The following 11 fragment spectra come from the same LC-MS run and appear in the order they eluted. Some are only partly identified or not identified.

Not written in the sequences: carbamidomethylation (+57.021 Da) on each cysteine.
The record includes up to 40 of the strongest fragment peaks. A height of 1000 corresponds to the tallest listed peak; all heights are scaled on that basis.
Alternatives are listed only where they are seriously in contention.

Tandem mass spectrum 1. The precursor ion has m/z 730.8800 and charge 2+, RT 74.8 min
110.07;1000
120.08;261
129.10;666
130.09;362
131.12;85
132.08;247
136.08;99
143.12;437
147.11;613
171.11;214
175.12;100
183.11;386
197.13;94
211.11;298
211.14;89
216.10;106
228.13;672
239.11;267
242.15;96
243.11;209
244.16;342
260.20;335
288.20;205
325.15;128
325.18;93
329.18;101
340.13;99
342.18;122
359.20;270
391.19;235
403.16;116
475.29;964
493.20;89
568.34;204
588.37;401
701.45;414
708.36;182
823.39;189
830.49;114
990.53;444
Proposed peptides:
1. LNNQCELLSQLK at M+1 | medium, 80%
2. LNNQ(deam)CELLSQLK | very low, 5%
Interpreted peaks for the first candidate:
y1-H2O 129.10
y1-NH3 130.09
y1 147.11
b2-NH3 211.11
internal SQ 216.10
b2 228.13
internal QL 242.15
internal NQ 243.11
y2 260.20
b3-NH3 325.15
internal LSQ 329.18
b3 342.18
internal CEL 403.16
y4 475.29
y5 588.37
y6 701.45
y7 830.49
y8 990.53

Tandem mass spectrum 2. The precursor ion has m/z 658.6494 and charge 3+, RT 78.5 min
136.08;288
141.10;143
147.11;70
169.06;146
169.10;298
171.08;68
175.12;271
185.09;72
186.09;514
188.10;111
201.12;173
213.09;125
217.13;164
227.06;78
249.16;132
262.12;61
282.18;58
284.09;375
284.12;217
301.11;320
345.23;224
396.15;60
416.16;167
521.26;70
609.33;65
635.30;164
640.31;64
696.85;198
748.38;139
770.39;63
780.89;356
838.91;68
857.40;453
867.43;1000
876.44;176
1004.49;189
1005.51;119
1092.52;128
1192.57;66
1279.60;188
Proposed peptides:
1. (ac)-AGQDPALSTSHPFYDVAR | high, 99%
Interpreted peaks:
immonium Y 136.08
b2 171.08
y1 175.12
internal PAL 282.18
internal DPA 284.12
internal GQD 301.11
y3 345.23
b4-H2O 396.15
y11^2 640.31
y12^2 696.85
y6 770.39
y14^2 780.89
y7 867.43
y8 1004.49
y10 1192.57
y11 1279.60

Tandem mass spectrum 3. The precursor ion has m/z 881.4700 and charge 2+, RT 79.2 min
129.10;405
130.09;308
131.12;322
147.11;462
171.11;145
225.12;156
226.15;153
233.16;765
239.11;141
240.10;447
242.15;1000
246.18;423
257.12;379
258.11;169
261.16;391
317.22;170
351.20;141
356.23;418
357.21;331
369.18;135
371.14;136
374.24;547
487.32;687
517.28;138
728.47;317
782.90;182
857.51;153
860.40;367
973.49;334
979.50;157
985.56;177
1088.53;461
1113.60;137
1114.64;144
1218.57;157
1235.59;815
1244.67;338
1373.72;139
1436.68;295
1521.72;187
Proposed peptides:
1. FLQQMQQEQIIQVK at M+1 | fairly high, 85%
Interpreted peaks:
y1-H2O 129.10
y1-NH3 130.09
y1 147.11
a2 233.16
y2 246.18
b2 261.16
y3-H2O 356.23
y3-NH3 357.21
y3 374.24
y4 487.32
b4 517.28
y6 728.47
y7 857.51
y8 985.56
y10 1244.67

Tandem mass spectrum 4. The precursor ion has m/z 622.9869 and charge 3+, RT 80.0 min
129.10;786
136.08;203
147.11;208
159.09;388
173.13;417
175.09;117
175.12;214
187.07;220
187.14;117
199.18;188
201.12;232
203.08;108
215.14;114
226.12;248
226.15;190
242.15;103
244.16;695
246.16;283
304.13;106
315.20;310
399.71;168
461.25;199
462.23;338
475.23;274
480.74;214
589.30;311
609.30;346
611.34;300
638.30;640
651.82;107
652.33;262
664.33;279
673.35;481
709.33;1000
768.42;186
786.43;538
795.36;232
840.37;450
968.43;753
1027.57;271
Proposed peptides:
1. TKAGSVELLGAMAYCAPK | high, 99%
Interpreted peaks:
y1-H2O 129.10
immonium Y 136.08
y1 147.11
internal AM-CO 175.09
internal AM 203.08
y2-H2O 226.15
internal LGA 242.15
y2 244.16
y3 315.20
y4 475.23
y17^3 589.30
y5 638.30
b7 673.35
y6 709.33
b8-H2O 768.42
b8 786.43
y7 840.37
y9 968.43
b11 1027.57

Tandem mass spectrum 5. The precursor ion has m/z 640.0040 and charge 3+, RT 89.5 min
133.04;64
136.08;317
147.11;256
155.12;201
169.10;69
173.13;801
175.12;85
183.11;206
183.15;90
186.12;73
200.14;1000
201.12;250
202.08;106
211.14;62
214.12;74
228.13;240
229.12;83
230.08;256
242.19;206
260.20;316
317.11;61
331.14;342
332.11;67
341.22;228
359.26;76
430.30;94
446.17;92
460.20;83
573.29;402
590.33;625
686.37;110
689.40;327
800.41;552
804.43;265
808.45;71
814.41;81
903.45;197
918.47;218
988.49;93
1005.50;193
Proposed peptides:
1. NLLKTDDLSNDVCAVLK | high, 99%
Interpreted peaks:
immonium C(cam) 133.04
y1 147.11
internal LS-CO 173.13
internal LS-H2O 183.11
a2 200.14
internal LS 201.12
internal SN 202.08
b2 228.13
internal DL 229.12
internal ND 230.08
y2-H2O 242.19
y2 260.20
internal SND 317.11
internal VCA 331.14
internal TDD 332.11
b3 341.22
y3 359.26
y4 430.30
internal DVCA 446.17
internal KTDD 460.20
y5 590.33
y6 689.40
b7 800.41
y7 804.43
y8 918.47
y9 1005.50

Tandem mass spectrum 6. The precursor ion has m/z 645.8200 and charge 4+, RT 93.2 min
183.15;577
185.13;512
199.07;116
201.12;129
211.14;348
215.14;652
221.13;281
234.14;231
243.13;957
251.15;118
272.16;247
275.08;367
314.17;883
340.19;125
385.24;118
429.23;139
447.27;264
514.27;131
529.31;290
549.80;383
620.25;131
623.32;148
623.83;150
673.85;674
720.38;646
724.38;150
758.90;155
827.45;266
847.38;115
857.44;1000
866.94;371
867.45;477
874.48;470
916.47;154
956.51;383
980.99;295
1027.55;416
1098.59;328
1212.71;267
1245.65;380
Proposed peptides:
1. ALSGMCNIDTGLTFAAVHCLSGKR at M+1 | fairly high, 90%
Interpreted peaks:
b2 185.13
internal LS 201.12
internal LT 215.14
b3 272.16
internal CN 275.08
y7^2 429.23
y4 447.27
y9^2 514.27
y10^2 549.80
b6 620.25
y11^2 623.32
y11^2 M+1 623.83
y12^2 673.85
y6 720.38
y14^2 758.90
b8 847.38
y7 857.44
y16^2 866.94
y16^2 M+1 867.45
y8 956.51
y9 1027.55
y10 1098.59
y11 1245.65

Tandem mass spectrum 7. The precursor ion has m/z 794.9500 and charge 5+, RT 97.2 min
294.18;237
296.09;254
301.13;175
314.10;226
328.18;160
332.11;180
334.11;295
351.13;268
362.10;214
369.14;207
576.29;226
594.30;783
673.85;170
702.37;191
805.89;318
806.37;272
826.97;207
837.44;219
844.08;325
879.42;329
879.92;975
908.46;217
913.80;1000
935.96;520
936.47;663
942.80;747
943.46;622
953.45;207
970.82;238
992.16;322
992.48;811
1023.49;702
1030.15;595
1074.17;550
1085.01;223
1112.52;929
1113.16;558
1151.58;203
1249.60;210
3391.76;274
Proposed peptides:
1. (carb)-MEDSM(ox)DMDMSPLRPQNYLFGCELKADKDYHFK | very low, 35%
2. (carb)-MEDSMDM(ox)DMSPLRPQNYLFGCELKADKDYHFK | very low, 25%
3. (carb)-MEDSMDMDM(ox)SPLRPQNYLFGCELKADKDYHFK | very low, 20%
4. (carb)-M(ox)EDSMDMDMSPLRPQNYLFGCELKADKDYHFK | very low, 10%
Interpreted peaks for the first candidate:
y2 294.18
internal EDS-H2O 314.10
internal EDS 332.11
internal DMS 334.11
internal DMD 362.10
y9^2 576.29
y4 594.30
y13^2 805.89
y6 837.44
y14^2 879.42
y22^3 913.80
y15^2 935.96
y15^2 M+1 936.47
y23^3 942.80
y8 1023.49
y9 1151.58

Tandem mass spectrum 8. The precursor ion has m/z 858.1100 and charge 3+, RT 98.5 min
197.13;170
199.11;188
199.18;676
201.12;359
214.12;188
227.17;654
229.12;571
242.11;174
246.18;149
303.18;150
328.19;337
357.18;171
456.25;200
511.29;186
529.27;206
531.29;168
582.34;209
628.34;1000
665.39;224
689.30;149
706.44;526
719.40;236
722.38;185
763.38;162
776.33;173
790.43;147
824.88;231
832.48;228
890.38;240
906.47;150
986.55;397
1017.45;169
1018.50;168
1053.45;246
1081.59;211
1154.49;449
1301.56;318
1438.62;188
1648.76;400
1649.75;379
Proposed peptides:
1. ILLEN(deam)VLKPLHFTYNSCPEGAR | fairly high, 90%
2. ILLENVLKPLHFTYNSCPEGAR at M+1 | very low, 5%
Interpreted peaks for the first candidate:
a2 199.18
b2 227.17
y3 303.18
internal N(deam)VL 328.19
y5 529.27
y6 689.30
y7 776.33
y14^2 824.88
y8 890.38
y9 1053.45
y10 1154.49
y11 1301.56
y12 1438.62
y14 1648.76

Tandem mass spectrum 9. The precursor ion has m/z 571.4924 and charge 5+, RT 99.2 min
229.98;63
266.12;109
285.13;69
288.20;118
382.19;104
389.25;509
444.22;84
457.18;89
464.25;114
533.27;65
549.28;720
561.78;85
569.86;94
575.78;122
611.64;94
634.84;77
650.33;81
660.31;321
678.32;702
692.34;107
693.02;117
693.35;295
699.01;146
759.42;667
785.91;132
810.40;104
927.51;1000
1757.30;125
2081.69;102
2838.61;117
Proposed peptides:
1. KWEFSVPFHQALN(deam)GFHPAPLCTIR | fairly high, 90%
Interpreted peaks:
internal HQ 266.12
internal FH 285.13
y2 288.20
internal PFH 382.19
y3 389.25
b3 444.22
internal N(deam)GFH 457.18
y8^2 464.25
y4 549.28
y16^3 611.64
y11^2 634.84
a5 650.33
b5-H2O 660.31
b5 678.32
y12^2 692.34
y18^3 693.02
b18^3 699.01
y6 759.42
y8 927.51

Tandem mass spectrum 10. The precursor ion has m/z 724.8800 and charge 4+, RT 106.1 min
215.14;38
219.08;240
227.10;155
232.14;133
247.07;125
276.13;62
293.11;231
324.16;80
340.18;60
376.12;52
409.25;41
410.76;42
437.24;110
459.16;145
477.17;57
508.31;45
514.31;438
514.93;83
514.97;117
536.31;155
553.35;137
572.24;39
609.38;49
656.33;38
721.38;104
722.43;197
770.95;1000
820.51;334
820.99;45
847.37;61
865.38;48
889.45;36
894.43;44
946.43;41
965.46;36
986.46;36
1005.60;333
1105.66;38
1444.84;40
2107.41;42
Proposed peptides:
1. DMETIGFAVYEVPPELVGQPAVHLKR at M+1 | fairly high, 90%
Interpreted peaks:
internal TI 215.14
a2 219.08
internal PE 227.10
b2 247.07
internal GFA 276.13
internal YE 293.11
internal PPE 324.16
internal PEL 340.18
b3 376.12
y7^2 410.76
internal PPEL 437.24
b4-H2O 459.16
b4 477.17
y14^3 514.31
internal PPELV 536.31
y4 553.35
b5-H2O 572.24
y11^2 609.38
y13^2 722.43
y14^2 770.95
y7 820.51
b8-H2O 847.37
b8 865.38
b9-H2O 946.43
y9 1005.60

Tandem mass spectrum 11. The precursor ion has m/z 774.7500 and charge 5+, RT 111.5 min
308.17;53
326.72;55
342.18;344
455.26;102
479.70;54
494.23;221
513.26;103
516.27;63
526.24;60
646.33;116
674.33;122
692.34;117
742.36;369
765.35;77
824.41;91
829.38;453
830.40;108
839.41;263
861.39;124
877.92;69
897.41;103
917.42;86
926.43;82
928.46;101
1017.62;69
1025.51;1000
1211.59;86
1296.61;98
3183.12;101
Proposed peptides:
1. LGHGEPTFMNSTVFHVPDVADMDCWPVSPEFGHR at M+1 | medium, 65%
2. LGHGEPTFMN(deam)STVFHVPDVADMDCWPVSPEFGHR | very low, 20%
Interpreted peaks for the first candidate:
b3 308.17
b5 494.23
y9^2 513.26
y4 516.27
b7-H2O 674.33
b7 692.34
y6 742.36
y7 829.38
b8 839.41
b16^2 877.92
b17-H2O^2 917.42
b17^2 926.43
y8 928.46
y9 1025.51
y10 1211.59

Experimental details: Species of origin: Homo sapiens. The sample: material: cultured cells; fraction: HILIC fraction 11. Enzymatic digestion was performed using trypsin. Ion dissociation was performed by HCD.